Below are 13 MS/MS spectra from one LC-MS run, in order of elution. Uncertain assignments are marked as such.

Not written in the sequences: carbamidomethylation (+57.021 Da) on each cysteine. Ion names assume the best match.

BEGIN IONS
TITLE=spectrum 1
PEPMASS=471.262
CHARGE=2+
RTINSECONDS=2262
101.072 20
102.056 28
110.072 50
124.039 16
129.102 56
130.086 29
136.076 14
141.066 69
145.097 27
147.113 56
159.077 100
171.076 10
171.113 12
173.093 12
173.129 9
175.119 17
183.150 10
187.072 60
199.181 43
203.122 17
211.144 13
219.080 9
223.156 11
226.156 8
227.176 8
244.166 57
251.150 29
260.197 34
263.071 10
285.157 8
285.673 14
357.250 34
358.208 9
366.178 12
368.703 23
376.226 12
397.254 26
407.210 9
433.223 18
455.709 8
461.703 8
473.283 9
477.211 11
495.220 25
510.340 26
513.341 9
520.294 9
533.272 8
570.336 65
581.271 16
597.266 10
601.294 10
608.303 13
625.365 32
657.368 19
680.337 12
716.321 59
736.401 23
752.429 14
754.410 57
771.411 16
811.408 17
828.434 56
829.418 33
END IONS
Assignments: b2 171.113 | y1 175.119 | b3 285.157 | y5^2 285.673 | y4 473.283 | y5 570.336 | y6 657.368 | y7 771.411 | y8-NH3 811.408 | y8 828.434
Putative peptide: IGNSPAINR
Reliability: 90%
Matched intensity: 15%; Neutral mass: 940.509 Da; Termini: one end was not made by the enzyme; Order not fixed by the main ion series: A6-N8

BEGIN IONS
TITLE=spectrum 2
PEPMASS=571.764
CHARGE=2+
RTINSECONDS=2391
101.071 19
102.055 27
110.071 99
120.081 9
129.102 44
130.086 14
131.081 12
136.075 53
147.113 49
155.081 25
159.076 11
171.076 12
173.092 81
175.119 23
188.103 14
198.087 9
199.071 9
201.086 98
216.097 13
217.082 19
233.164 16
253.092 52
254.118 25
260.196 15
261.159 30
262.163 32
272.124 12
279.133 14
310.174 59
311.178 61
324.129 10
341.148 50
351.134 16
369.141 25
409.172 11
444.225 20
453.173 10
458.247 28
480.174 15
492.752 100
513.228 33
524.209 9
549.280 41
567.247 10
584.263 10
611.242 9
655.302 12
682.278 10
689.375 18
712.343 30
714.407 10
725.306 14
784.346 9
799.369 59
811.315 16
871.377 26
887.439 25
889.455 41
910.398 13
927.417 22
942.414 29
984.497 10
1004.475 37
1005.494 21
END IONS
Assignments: imm(Q) 101.071 | imm(Y) 136.075 | a2 188.103 | b2-H2O 198.087 | b2-NH3 199.071 | b2 216.097 | y2 279.133 | y5 549.280 | y6 712.343 | y7 799.369 | y8-NH3 910.398 | y8 927.417
Putative peptide: NTQSYGGRPY
Reliability: 90%
Matched intensity: 17%; Neutral mass: 1141.513 Da; Termini: one end was not made by the enzyme; Order not fixed by the main ion series: N1-T2, G6-R8, P9-Y10

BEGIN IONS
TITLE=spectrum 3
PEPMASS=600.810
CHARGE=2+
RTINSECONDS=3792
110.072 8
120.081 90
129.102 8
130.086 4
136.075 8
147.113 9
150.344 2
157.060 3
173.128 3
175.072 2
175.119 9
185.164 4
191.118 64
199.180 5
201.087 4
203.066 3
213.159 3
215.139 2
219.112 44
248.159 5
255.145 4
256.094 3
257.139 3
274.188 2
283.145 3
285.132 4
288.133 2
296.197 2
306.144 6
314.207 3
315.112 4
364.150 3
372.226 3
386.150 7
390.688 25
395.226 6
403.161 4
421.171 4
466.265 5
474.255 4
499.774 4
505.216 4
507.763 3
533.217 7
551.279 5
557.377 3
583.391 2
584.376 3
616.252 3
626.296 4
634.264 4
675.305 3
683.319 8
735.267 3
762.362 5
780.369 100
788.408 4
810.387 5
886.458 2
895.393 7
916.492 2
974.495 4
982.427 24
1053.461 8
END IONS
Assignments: imm(H) 110.072 | imm(F) 120.081 | y1-H2O 129.102 | y1-NH3 130.086 | y1 147.113 | y9^2 507.763 | y10^2 551.279 | b8 810.387 | y7 886.458
Putative peptide: VSAGPHFNPFK
Reliability: 45%
Neutral mass: 1199.605 Da

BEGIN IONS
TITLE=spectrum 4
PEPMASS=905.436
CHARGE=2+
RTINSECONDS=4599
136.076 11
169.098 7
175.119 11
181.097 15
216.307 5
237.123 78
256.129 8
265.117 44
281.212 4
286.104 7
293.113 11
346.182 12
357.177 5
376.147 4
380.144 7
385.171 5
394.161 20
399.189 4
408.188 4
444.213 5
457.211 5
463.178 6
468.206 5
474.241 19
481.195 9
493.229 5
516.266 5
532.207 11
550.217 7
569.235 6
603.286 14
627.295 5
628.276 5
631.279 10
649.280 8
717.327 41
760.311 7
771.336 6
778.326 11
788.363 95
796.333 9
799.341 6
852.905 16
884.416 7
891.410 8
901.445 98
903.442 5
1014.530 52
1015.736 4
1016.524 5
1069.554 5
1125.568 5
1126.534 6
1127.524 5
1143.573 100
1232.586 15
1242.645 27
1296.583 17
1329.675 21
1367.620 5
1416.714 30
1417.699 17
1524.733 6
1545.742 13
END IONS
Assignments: imm(Y) 136.076 | y1 175.119 | a2 237.123 | b2 265.117 | int(YE) 293.113 | y3 346.182 | b3-H2O 376.147 | int(YES) 380.144 | b3 394.161 | y4-NH3 457.211 | b4-H2O 463.178 | y4 474.241 | b4 481.195 | b5-H2O 550.217 | y5 603.286 | b6-H2O 649.280 | y6 717.327 | y7-NH3 771.336 | b7-H2O 778.326 | y7 788.363 | b7 796.333 | y8-NH3 884.416 | b8-H2O 891.410 | y8 901.445 | y9 1014.530 | y10-H2O 1125.568 | y10-NH3 1126.534 | y10 1143.573 | y11 1242.645 | y12 1329.675 | y13 1416.714 | y14 1545.742
Putative peptide: TYESSVEIIANEQGNR
Reliability: 99%
Matched intensity: 77%; Neutral mass: 1808.857 Da; Termini: one end was not made by the enzyme; Order not fixed by the main ion series: T1-Y2, G14-N15

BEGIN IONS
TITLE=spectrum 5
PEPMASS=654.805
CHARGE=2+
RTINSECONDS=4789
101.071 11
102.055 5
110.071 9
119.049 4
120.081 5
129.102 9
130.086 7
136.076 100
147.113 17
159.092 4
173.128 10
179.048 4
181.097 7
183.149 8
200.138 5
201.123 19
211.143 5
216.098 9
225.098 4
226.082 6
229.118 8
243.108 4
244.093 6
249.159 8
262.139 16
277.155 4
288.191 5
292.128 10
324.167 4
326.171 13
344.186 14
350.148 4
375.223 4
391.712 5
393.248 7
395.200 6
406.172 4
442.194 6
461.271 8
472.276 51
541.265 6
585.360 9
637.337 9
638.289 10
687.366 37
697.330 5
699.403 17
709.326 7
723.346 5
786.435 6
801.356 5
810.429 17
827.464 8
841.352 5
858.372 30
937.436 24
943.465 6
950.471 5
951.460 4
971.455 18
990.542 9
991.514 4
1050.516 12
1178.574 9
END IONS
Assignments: a1 102.055 | imm(W) 159.092 | y6 723.346 | y8 951.460 | y9 1050.516
Putative peptide: EEVDIDW(kyn)TAAR
Reliability: 35%
Other contenders: NENDDDLVFVK via the M+1 peak (10%)
More than one peptide fits the precursor and some of the fragments.
Neutral mass: 1307.595 Da

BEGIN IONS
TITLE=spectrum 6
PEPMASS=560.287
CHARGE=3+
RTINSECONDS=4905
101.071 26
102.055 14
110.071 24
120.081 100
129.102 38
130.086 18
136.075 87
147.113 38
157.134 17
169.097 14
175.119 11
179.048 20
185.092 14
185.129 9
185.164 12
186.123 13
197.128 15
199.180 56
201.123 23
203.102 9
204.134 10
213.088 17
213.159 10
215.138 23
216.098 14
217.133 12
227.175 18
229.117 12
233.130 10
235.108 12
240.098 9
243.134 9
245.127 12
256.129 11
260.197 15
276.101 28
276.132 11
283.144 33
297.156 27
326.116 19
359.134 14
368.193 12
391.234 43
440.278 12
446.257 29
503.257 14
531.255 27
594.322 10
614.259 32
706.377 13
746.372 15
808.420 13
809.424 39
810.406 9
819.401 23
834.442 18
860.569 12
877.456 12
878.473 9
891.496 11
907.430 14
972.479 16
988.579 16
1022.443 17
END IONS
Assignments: imm(Q) 101.071 | imm(F) 120.081 | y1-H2O 129.102 | y1-NH3 130.086 | imm(Y) 136.075 | y1 147.113 | b2 169.097 | b3 297.156 | b4 368.193 | y3 391.234 | b5 531.255 | y6 706.377 | y7 834.442
Putative peptide: PAQAYVSQQDSLPFK
Reliability: 99%
Matched intensity: 35%; Neutral mass: 1677.839 Da; Order not fixed by the main ion series: P1-A2, V6-Q8, D10-L12, P13-F14

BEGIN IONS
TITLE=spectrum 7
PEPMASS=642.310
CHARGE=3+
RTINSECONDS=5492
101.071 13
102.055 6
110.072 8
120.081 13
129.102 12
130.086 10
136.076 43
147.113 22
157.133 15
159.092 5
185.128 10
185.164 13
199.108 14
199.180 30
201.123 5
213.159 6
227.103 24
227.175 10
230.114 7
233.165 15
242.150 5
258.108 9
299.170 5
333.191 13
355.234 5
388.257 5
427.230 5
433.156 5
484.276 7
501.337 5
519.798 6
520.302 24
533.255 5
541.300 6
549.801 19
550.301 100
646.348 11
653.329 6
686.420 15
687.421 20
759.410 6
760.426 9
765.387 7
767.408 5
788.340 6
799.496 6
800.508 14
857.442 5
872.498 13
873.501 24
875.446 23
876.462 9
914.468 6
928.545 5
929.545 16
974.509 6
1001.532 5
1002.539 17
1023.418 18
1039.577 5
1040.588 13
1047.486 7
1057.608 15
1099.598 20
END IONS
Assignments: imm(Q) 101.071 | imm(E) 102.055 | y1-H2O 129.102 | y1-NH3 130.086 | imm(Y) 136.076 | y1 147.113 | b4 433.156 | y4 533.255 | b7 788.340 | y7-H2O 857.442 | y7 875.446 | y8 974.509
Putative peptide: SSEEINQYVTQIEQEK
Reliability: 90%
Matched intensity: 19%; Neutral mass: 1923.908 Da; Termini: one end was not made by the enzyme; Order not fixed by the main ion series: S1-E4, I5-Q7, T10-I12, E13-E15

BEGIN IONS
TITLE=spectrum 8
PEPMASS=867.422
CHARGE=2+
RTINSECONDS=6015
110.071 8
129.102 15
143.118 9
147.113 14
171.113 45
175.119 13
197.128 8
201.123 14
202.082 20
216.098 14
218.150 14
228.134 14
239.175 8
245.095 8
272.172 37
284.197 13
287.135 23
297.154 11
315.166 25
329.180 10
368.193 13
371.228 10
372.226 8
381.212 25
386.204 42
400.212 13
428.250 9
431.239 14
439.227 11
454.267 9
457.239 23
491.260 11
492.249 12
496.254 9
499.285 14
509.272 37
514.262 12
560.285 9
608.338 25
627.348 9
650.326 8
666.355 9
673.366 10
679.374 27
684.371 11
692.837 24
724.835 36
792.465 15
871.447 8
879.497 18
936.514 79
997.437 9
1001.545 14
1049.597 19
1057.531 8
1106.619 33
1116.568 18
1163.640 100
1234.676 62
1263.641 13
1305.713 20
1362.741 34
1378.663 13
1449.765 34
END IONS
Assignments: imm(H) 110.071 | y1-H2O 129.102 | a2 143.118 | y1 147.113 | b2 171.113 | b3 228.134 | y3 431.239 | y4 560.285 | y5 673.366 | y8 1001.545 | y9 1116.568 | y10 1263.641 | y11 1378.663
Putative peptide: LGGQDFDTNLLEHFK
Reliability: 90%
Matched intensity: 16%; Neutral mass: 1732.829 Da; Termini: one end was not made by the enzyme; Order not fixed by the main ion series: L1-G2, T8-L10, H13-F14

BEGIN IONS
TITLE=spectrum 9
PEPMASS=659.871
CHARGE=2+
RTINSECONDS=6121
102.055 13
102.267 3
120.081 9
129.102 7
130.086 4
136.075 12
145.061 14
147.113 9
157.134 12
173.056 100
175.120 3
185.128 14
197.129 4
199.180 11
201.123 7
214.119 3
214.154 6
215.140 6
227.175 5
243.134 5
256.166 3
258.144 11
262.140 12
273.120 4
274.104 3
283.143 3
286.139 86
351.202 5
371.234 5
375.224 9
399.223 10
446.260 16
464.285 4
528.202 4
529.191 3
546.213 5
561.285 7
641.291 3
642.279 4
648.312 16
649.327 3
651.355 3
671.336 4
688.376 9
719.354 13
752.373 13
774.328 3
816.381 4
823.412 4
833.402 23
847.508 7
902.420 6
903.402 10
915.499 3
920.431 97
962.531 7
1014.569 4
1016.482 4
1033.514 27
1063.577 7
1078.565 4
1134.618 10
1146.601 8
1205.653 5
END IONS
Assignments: imm(F) 120.081 | y1-H2O 129.102 | y1-NH3 130.086 | y1 147.113 | a2 157.134 | b2 185.128 | b3 256.166 | y3 351.202 | y4 464.285 | precursor-NH3^2 651.355 | b7 671.336 | y8 847.508 | y9 962.531 | y10 1063.577 | y11 1134.618 | y12 1205.653
Putative peptide: IAATDAQALLGFK
Reliability: 90%
Matched intensity: 15%; Neutral mass: 1317.727 Da; Termini: one end was not made by the enzyme; Order not fixed by the main ion series: A6-Q7, A8-L9, G11-F12

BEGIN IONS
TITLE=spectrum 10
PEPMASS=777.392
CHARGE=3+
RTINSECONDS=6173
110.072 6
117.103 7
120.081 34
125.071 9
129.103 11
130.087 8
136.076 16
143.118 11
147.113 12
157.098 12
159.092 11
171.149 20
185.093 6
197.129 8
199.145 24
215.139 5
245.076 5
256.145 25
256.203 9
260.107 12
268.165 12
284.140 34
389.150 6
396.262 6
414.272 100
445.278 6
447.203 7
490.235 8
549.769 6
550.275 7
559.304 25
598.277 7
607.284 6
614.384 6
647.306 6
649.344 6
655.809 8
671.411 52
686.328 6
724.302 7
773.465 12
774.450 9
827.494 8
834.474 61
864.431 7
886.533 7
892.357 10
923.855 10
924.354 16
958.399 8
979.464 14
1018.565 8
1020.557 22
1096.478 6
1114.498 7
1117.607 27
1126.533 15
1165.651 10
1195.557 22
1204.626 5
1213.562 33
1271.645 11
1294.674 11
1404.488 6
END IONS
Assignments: imm(H) 110.072 | imm(F) 120.081 | a2 129.103 | y1-NH3 130.087 | imm(Y) 136.076 | y1 147.113 | b2 157.098 | imm(W) 159.092 | int(SP) 185.093 | int(PW-CO) 256.145 | int(IPG) 268.165 | int(PW) 284.140 | y4-H2O 396.262 | y4 414.272 | int(PWY) 447.203 | b10^2 490.235 | y10^2 559.304 | b12-H2O^2 598.277 | b12^2 607.284 | y6 614.384 | b7 649.344 | b13^2 655.809 | y7 671.411 | y8 834.474 | b9 864.431 | b10 979.464 | y9 1020.557 | y10 1117.607 | b11 1126.533 | b12-H2O 1195.557 | b12 1213.562
Putative peptide: VGVGAQHSQDFSPWYGSIPGLK
Reliability: 99%
Matched intensity: 67%; Neutral mass: 2329.154 Da; Termini: one end was not made by the enzyme; Order not fixed by the main ion series: V1-G2, V3-H7, S8-Q9, S17-I18, P19-L21

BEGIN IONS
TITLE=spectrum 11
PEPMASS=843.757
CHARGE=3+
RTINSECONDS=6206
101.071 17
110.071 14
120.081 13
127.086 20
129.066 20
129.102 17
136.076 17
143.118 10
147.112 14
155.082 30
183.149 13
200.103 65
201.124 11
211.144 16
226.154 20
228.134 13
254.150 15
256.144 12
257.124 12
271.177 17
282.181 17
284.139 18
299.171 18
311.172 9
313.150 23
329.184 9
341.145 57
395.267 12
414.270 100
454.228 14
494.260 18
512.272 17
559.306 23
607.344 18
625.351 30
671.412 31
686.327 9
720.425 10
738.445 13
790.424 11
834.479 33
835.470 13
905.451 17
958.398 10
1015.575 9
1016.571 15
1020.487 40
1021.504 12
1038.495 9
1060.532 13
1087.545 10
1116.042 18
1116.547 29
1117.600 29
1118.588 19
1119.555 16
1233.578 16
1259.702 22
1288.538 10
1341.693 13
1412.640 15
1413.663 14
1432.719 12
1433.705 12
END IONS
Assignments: a2 101.071 | imm(H) 110.071 | imm(F) 120.081 | b2 129.066 | y1-H2O 129.102 | imm(Y) 136.076 | y1 147.112 | b3 200.103 | int(AVG) 228.134 | int(GAQ) 257.124 | a4 271.177 | b4 299.171 | y4 414.270 | y10^2 559.306 | y7 671.412 | y8 834.479 | y20^2 1087.545 | y21^2 1116.042 | y21^2+i 1116.547 | y10 1117.600 | b15 1412.640
Putative peptide: GAAVGVGAQHSQDFSPWYGSIPGLK
Reliability: 90%
Matched intensity: 43%; Neutral mass: 2528.249 Da; Termini: one end was not made by the enzyme; Order not fixed by the main ion series: G1-A2, V6-S15, P16-W17, G19-I21, P22-L24

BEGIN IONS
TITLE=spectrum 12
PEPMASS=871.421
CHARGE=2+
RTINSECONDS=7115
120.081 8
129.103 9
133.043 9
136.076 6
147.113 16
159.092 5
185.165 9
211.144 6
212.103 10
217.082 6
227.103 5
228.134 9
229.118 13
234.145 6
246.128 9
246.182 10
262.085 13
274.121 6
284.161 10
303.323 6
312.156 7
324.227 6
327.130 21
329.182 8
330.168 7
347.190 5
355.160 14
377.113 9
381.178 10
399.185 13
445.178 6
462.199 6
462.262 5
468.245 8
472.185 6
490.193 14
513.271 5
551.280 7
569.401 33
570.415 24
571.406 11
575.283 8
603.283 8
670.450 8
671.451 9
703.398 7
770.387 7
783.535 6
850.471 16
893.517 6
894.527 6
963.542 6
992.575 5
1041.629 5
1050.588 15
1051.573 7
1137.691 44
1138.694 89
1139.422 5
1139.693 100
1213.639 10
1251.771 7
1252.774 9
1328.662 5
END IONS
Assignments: imm(F) 120.081 | y1-H2O 129.103 | imm(Y) 136.076 | y1 147.113 | y2 234.145 | y4 462.262 | y6 703.398 | y13^2 770.387 | y7 850.471 | y8 963.542 | y9 1050.588 | y10 1213.639 | y11 1328.662
Putative peptide: SDPNDYSIFLQDLSK
Reliability: 90%
Matched intensity: 15%; Neutral mass: 1740.827 Da; Termini: one end was not made by the enzyme; Order not fixed by the main ion series: S1-D2, P3-N4, L10-Q11, D12-L13

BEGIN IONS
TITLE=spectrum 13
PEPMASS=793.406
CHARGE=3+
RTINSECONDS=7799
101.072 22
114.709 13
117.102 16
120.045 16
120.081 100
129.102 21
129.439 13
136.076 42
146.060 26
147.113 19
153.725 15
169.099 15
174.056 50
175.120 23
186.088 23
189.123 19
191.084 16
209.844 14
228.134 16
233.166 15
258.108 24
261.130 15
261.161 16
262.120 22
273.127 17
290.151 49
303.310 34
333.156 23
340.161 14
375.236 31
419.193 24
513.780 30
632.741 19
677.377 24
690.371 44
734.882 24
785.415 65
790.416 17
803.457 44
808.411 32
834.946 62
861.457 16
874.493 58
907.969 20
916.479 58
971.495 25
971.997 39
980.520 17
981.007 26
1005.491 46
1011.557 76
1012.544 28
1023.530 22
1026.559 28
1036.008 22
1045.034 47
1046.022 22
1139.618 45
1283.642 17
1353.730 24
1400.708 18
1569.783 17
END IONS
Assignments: imm(Q) 101.072 | imm(Y) 136.076 | y1 175.120 | int(EQ) 258.108 | b2 290.151 | y3 375.236 | b3 419.193 | y12^2 677.377 | y6 690.371 | y13^2 734.882 | y14^2 785.415 | y7 803.457 | y15^2 834.946 | y8 874.493 | y16-NH3^2 907.969 | y16^2 916.479 | y17-H2O^2 971.495 | y17-NH3^2 971.997 | y17^2 980.520 | y9 1011.557 | y18-H2O^2 1036.008 | y18^2 1045.034 | b18^2 1046.022 | y10 1139.618 | y12 1353.730
Putative peptide: VW(kyn)EQYVTDTLQHALSLDSLR
Reliability: 85%
Matched intensity: 52%; Neutral mass: 2377.196 Da; Order not fixed by the main ion series: V1-W2, T9-L10, S15-D17

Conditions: Digest: trypsin. The fragments were produced by HCD.